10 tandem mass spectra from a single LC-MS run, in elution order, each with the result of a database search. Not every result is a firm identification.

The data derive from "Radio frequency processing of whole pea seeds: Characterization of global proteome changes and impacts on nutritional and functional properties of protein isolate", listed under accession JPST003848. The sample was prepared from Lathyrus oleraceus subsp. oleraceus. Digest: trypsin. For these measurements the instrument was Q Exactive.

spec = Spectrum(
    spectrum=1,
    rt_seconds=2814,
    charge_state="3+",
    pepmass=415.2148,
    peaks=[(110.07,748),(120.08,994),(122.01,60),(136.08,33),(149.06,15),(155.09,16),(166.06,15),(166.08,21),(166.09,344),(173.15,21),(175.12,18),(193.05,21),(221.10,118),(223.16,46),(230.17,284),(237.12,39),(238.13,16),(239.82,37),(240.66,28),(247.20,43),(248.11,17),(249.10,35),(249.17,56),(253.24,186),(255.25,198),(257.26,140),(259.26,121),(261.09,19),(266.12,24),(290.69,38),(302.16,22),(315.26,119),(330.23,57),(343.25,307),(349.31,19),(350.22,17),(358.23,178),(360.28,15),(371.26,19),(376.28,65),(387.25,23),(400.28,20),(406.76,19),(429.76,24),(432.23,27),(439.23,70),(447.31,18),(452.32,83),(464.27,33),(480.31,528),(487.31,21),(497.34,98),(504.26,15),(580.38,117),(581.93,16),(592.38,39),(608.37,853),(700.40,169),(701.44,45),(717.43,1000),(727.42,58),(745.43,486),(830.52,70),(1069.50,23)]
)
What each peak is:
- 166.09: y1 +F
- 237.12: y2 +A
- 343.25: b1 +[+229.1629]-I
- 480.31: b2 +H
- 240.66: b2++
- 608.37: b3 +Q
- 745.43: b4 +H
- 429.76: b5++ +L
- 504.26: b6++ +C[+45.9877]
- 727.42: b4-H2O
- 315.26: a1
- 452.32: a2
- 580.38: a3
- 717.43: a4
- 238.13: internal-HQ-CO
- 266.12: internal-HQ
- 110.07: imm H
- 120.08: imm F
- 230.17: intact tag
Match: [+229.1629]-IHQHLC[+45.9877]AF 85%; or anything else 15%
Protein's organism: Pisum sativum

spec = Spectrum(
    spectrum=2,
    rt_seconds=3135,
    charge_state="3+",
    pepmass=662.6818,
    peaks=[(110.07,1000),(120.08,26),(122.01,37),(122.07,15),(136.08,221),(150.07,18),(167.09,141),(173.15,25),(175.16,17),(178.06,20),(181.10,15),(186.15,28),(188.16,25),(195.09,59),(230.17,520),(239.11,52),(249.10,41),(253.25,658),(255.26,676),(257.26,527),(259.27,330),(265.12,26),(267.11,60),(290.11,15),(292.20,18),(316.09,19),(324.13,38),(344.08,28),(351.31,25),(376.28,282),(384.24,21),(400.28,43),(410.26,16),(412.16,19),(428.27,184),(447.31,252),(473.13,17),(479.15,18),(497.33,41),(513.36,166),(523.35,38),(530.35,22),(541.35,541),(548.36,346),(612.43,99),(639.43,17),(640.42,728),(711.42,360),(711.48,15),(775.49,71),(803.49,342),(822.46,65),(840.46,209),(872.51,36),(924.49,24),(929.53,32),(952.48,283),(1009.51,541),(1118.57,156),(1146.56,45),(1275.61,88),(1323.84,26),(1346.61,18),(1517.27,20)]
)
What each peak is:
- 376.28: y1 +K[+229.1629]
- 447.31: y2 +A
- 548.36: y3 +T
- 711.42: y4 +Y
- 840.46: y5 +E
- 1346.61: y9
- 428.27: b2 +[+229.1629]-PT
- 541.35: b3 +L
- 640.42: b4 +V
- 803.49: b5 +Y
- 952.48: b6 +C[+45.9877]
- 1009.51: b7 +G
- 1146.56: b8 +H
- 1275.61: b9 +E
- 530.35: y3-H2O
- 822.46: y5-H2O
- 410.26: b2-H2O
- 523.35: b3-H2O
- 400.28: a2
- 513.36: a3
- 612.43: a4
- 775.49: a5
- 924.49: a6
- 1118.57: a8
- 167.09: internal-GH-CO
- 195.09: internal-GH
- 239.11: internal-HE-CO
- 249.10: internal-HE-H2O
- 265.12: internal-YT
- 267.11: internal-HE
- 324.13: internal-GHE
- 344.08: internal-C[+45.9877]GH
- 473.13: internal-C[+45.9877]GHE
- 110.07: imm H
- 136.08: imm Y
- 230.17: intact tag
Match: [+229.1629]-PTLVYC[+45.9877]GHEYTAK[+229.1629] 90%
Protein's organism: Pisum sativum

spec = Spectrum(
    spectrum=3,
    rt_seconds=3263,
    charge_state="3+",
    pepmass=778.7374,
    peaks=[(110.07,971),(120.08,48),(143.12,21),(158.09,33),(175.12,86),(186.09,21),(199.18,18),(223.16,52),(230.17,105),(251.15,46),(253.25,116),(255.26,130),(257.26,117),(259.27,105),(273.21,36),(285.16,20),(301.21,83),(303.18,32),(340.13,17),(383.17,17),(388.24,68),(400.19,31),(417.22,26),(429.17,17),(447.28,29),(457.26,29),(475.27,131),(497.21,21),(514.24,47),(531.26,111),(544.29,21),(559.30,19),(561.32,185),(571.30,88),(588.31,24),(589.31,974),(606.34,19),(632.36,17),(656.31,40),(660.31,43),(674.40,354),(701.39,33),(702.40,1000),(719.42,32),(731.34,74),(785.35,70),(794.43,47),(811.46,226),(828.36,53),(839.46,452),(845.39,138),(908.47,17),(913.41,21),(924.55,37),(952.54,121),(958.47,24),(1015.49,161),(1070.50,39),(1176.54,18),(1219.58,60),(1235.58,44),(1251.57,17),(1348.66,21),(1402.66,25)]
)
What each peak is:
- 175.12: y1 +R
- 303.18: y2 +Q
- 417.22: y3 +N
- 531.26: y4 +N
- 660.31: y5 +E
- 731.34: y6 +A
- 845.39: y7 +N
- 958.47: y8 +I
- 1015.49: y9 +G
- 1219.58: y11 +GF
- 388.24: b2 +[+229.1629]-SA
- 475.27: b3 +S
- 158.09: y1-NH3
- 400.19: y3-NH3
- 514.24: y4-NH3
- 828.36: y7-NH3
- 457.26: b3-H2O
- 544.29: b4-H2O
- 447.28: a3
- 120.08: imm F
- 230.17: intact tag
Match: [+229.1629]-SASSNLNLVGFGINAENNQR 98%
Precursor mass error: -1.0 ppm | Share of listed intensity explained: 19% | Protein's organism: Pisum sativum | Stretches of unproven order: S1-A2, S4-V9, G10-F11

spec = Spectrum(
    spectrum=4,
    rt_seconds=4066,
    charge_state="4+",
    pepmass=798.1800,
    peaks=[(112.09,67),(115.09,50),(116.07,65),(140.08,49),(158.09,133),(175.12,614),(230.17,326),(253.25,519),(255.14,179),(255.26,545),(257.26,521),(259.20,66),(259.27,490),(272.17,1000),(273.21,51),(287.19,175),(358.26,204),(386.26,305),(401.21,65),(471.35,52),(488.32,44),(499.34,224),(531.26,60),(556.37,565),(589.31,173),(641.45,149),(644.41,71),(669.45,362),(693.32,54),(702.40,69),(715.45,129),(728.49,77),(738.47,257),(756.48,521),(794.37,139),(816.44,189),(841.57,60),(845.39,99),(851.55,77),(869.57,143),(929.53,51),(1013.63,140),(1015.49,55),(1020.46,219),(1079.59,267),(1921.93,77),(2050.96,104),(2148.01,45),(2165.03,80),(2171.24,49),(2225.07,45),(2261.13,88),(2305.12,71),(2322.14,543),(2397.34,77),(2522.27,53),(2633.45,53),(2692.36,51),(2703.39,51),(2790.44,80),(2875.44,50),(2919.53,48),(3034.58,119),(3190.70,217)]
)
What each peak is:
- 175.12: y1 +R
- 531.26: y4 +NNQ
- 845.39: y7 +NAE
- 1015.49: y9 +GI
- 158.09: y1-NH3
- 1079.59: b20-NH3++
- 112.09: imm R-NH3
- 230.17: intact tag
Match: [+229.1629]-IPAGHPVAISASSNLNLVGFGINAENNQR 60%; or anything else 40%

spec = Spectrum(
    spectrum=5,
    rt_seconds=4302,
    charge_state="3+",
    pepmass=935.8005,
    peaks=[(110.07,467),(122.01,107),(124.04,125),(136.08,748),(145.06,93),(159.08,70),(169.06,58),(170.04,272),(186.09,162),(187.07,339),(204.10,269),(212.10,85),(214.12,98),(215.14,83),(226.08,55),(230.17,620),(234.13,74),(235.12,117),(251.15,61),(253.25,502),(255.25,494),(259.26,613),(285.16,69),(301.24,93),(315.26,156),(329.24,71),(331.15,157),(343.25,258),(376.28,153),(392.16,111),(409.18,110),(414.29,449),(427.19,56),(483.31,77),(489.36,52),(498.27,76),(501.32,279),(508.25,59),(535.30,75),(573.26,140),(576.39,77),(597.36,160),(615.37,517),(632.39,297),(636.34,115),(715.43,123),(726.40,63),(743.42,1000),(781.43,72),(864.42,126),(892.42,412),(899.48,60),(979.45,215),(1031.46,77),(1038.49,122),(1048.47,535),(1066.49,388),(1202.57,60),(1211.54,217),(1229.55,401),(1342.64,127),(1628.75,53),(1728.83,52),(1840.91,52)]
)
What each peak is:
- 204.10: y2 +NA
- 343.25: b1 +[+229.1629]-L
- 414.29: b2 +A
- 501.32: b3 +S
- 615.37: b4 +N
- 743.42: b5 +Q
- 892.42: b6 +C[+45.9877]
- 979.45: b7 +S
- 1066.49: b8 +S
- 1229.55: b9 +Y
- 1342.64: b10 +I
- 1628.75: b13 +TGQ
- 1840.91: b15 +VL
- 186.09: y2-H2O
- 187.07: y2-NH3
- 285.16: y3-H2O
- 483.31: b3-H2O
- 597.36: b4-H2O
- 726.40: b5-NH3
- 1048.47: b8-H2O
- 1211.54: b9-H2O
- 315.26: a1
- 715.43: a5
- 864.42: a6
- 1038.49: a8
- 159.08: internal-AS
- 212.10: internal-PN
- 214.12: internal-VN
- 215.14: internal-IT
- 235.12: internal-HP
- 251.15: internal-LH
- 427.19: internal-PNGGT
- 110.07: imm H
- 136.08: imm Y
- 230.17: intact tag
Match: [+229.1629]-LASNQC[+45.9877]SSYITGQVLHPNGGTVVNA 90%
Protein's organism: Pisum sativum

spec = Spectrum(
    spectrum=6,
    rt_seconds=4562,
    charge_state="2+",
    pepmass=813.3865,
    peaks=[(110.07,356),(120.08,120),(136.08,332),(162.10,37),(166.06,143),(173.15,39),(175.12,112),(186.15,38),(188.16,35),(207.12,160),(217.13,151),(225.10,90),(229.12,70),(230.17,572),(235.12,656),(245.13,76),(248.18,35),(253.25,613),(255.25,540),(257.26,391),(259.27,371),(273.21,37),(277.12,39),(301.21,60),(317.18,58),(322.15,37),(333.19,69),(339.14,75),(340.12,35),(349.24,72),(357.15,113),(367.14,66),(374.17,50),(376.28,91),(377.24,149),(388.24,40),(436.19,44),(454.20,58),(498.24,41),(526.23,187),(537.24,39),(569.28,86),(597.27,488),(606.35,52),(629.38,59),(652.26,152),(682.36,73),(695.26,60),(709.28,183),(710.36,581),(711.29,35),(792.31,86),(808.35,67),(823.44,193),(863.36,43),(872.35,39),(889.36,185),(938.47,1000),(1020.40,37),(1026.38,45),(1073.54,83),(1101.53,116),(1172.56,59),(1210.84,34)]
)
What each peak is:
- 357.15: y3 +HSN
- 454.20: y4 +P
- 377.24: b1 +[+229.1629]-F
- 526.23: b2 +C[+45.9877]
- 597.27: b3 +A
- 710.36: b4 +L
- 823.44: b5 +I
- 938.47: b6 +D
- 1101.53: b7 +Y
- 1172.56: b8 +A
- 339.14: y3-H2O
- 340.12: y3-NH3
- 436.19: y4-H2O
- 349.24: a1
- 498.24: a2
- 569.28: a3
- 682.36: a4
- 1073.54: a7
- 207.12: internal-PH-CO
- 225.10: internal-HS
- 229.12: internal-ID
- 235.12: internal-PH
- 322.15: internal-PHS
- 110.07: imm H
- 120.08: imm F
- 136.08: imm Y
- 230.17: intact tag
Match: [+229.1629]-FC[+45.9877]ALIDYAPHSN 90%

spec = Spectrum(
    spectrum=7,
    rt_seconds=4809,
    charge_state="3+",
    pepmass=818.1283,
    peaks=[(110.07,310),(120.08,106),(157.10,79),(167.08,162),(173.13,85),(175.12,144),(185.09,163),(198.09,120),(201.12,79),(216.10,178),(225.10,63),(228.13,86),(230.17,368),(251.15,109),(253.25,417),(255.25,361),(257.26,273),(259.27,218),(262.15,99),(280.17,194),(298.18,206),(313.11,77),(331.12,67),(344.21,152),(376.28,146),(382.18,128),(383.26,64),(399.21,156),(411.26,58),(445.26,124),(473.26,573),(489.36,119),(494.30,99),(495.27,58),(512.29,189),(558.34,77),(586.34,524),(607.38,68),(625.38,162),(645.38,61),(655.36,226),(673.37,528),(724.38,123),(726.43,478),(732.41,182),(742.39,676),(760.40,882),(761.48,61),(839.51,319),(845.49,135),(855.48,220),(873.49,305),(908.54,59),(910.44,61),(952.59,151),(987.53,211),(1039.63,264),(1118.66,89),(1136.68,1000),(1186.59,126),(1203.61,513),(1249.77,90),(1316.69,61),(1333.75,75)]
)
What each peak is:
- 175.12: y1 +R
- 262.15: y2 +S
- 399.21: y3 +H
- 512.29: y4 +L
- 625.38: y5 +I
- 726.43: y6 +T
- 839.51: y7 +I
- 952.59: y8 +L
- 1039.63: y9 +S
- 1136.68: y10 +P
- 1249.77: y11 +L
- 344.21: b1 +[+229.1629]-N
- 473.26: b2 +E
- 586.34: b3 +L
- 673.37: b4 +S
- 760.40: b5 +S
- 873.49: b6 +I
- 987.53: b7 +N
- 1203.61: b9 +TN[+0.9840]
- 1316.69: b10 +L
- 382.18: y3-NH3
- 495.27: y4-NH3
- 1118.66: y10-H2O
- 655.36: b4-H2O
- 742.39: b5-H2O
- 855.48: b6-H2O
- 1186.59: b9-NH3
- 445.26: a2
- 558.34: a3
- 645.38: a4
- 732.41: a5
- 845.49: a6
- 157.10: internal-PS-CO
- 167.08: internal-PS-H2O
- 173.13: internal-LS-CO
- 185.09: internal-PS
- 198.09: internal-NT-H2O
- 201.12: internal-LS
- 216.10: internal-NT
- 225.10: internal-HS
- 228.13: internal-IN
- 251.15: internal-LH
- 280.17: internal-LPS-H2O
- 298.18: internal-LPS
- 313.11: internal-NTN[+0.9840]-H2O
- 331.12: internal-NTN[+0.9840]
- 411.26: internal-LPSL
- 110.07: imm H
- 230.17: intact tag
Match: [+229.1629]-NELSSINTN[+0.9840]LPSLITILHSR 90%
Precursor mass error: +3.9 ppm | Share of listed intensity explained: 83% | Protein's organism: Pisum sativum | Stretches of unproven order: T8-N9

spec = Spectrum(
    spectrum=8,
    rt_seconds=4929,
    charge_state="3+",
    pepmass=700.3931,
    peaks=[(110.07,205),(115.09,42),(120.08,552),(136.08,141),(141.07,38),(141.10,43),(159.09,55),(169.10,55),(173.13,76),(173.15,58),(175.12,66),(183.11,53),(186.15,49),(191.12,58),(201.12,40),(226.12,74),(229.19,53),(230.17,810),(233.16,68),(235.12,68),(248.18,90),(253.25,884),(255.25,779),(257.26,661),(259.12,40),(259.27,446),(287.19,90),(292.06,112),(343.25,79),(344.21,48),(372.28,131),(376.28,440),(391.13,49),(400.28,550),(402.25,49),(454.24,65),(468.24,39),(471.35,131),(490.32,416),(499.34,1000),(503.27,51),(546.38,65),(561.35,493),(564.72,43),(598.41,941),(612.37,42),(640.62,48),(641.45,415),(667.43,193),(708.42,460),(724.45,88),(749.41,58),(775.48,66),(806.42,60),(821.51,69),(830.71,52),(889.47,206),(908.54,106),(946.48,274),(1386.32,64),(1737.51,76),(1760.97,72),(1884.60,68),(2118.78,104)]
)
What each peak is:
- 376.28: y1 +K[+229.1629]
- 490.32: y2 +N
- 561.35: y3 +A
- 708.42: y4 +F
- 821.51: y5 +I
- 908.54: y6 +S
- 287.19: b1 +[+229.1629]-G
- 400.28: b2 +L
- 499.34: b3 +V
- 598.41: b4 +V
- 372.28: a2
- 471.35: a3
- 173.13: internal-SI-CO
- 183.11: internal-SI-H2O
- 201.12: internal-SI
- 120.08: imm F
- 230.17: intact tag
Match: [+229.1629]-GLVVC[+45.9877]GTGAGVSIFANK[+229.1629] at M+2 90%
Protein's organism: Pisum sativum

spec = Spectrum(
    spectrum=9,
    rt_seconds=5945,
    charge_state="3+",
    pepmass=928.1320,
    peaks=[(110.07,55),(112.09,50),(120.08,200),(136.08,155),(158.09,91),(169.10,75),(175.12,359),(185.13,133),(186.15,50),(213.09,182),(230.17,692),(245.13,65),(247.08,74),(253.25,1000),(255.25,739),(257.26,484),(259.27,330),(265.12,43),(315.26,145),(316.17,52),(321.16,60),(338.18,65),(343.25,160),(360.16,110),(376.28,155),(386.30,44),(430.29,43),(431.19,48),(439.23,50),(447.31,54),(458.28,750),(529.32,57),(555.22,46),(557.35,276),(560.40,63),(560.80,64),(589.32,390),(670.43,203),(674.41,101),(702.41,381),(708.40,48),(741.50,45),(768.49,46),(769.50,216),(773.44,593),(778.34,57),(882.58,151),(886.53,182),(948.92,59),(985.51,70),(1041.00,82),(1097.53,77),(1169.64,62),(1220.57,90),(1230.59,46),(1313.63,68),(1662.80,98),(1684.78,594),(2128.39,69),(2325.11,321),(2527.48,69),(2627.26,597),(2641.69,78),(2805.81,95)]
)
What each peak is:
- 175.12: y1 +R
- 338.18: y2 +Y
- 439.23: y3 +T
- 708.40: y6 +GLV
- 985.51: y8 +NY
- 1662.80: y15
- 1041.00: y19++
- 1097.53: y20++ +I
- 2325.11: y21 +M
- 1220.57: y22++ +D
- 343.25: b1 +[+229.1629]-L
- 458.28: b2 +D
- 589.32: b3 +M
- 702.41: b4 +I
- 773.44: b5 +A
- 886.53: b6 +I
- 158.09: y1-NH3
- 321.16: y2-NH3
- 315.26: a1
- 430.29: a2
- 674.41: a4
- 316.17: internal-MIA
- 360.16: internal-DMI
- 431.19: internal-DMIA
- 112.09: imm R-NH3
- 120.08: imm F
- 136.08: imm Y
- 230.17: intact tag
Match: [+229.1629]-LDMIAIPDFAAGAMENYGLVTYR, carrying a sodium ion in place of a proton (+21.982 Da) at an undetermined site 90%
Protein's organism: Pisum sativum

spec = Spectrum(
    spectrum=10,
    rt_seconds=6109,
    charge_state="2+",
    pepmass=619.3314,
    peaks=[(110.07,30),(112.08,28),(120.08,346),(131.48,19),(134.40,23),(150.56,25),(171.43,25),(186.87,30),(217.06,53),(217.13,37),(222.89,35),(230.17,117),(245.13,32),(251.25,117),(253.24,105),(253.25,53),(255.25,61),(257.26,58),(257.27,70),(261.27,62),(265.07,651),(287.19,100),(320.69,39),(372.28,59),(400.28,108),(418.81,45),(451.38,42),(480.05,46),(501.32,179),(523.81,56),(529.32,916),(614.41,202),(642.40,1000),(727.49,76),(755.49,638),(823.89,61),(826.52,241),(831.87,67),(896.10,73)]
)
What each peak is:
- 265.07: y2 +PC[+45.9877]
- 287.19: b1 +[+229.1629]-G
- 400.28: b2 +L
- 529.32: b3 +E
- 642.40: b4 +I
- 755.49: b5 +L
- 826.52: b6 +A
- 372.28: a2
- 501.32: a3
- 614.41: a4
- 727.49: a5
- 217.13: internal-FP-CO
- 245.13: internal-FP
- 120.08: imm F
- 230.17: intact tag
Match: [+229.1629]-GLEILAFPC[+45.9877] 85%; or anything else 15%